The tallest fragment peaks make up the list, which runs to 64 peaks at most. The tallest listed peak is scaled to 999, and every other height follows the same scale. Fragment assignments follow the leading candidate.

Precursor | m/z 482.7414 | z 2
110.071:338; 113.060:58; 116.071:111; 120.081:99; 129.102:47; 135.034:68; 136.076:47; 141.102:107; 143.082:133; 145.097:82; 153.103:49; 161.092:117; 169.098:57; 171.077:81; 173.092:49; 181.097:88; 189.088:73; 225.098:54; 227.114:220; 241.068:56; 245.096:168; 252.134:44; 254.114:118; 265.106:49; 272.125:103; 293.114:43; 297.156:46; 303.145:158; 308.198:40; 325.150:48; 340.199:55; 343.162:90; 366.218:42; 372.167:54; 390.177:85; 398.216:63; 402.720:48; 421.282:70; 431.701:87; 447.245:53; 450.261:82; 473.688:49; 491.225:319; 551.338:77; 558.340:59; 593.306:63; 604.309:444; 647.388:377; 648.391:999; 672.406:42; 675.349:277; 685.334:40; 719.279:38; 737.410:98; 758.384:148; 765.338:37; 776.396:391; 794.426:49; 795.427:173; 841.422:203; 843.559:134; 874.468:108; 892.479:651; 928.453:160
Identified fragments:
303.145 → y2+
390.177 → y3+
491.225 → y4+
604.309 → y5+
675.349 → y6+
776.396 → y7+
189.088 → b2+
372.167 → y3-H2O+
758.384 → y7-H2O+
171.077 → b2-H2O+
272.125 → b3-H2O+
343.162 → b4-H2O+
161.092 → a2+
110.071 → imm H
120.081 → imm F
Peptide candidates:
1. STTAITSHF (confidence 0.99)
Mods: none
Elemental formula: C42H65N11O15
Calculated monoisotopic mass: 963.4662 Da
Bonds covered: 6 of 8
Protein match: Mucin-3A (MUC3A, Q02505)
Protein positions: 2455-2463
Observed mass: 963.468 Da

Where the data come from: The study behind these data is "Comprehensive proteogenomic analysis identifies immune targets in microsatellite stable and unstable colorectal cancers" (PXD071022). Source species: Homo sapiens. Conditions of this sample: material: primary tumor tissue (colon); clinical group: colorectal adenocarcinoma; extract: HLA class I peptides (W6/32 immunoprecipitation). Protease treatment was omitted before the peptides were measured. Run on Orbitrap Ascend.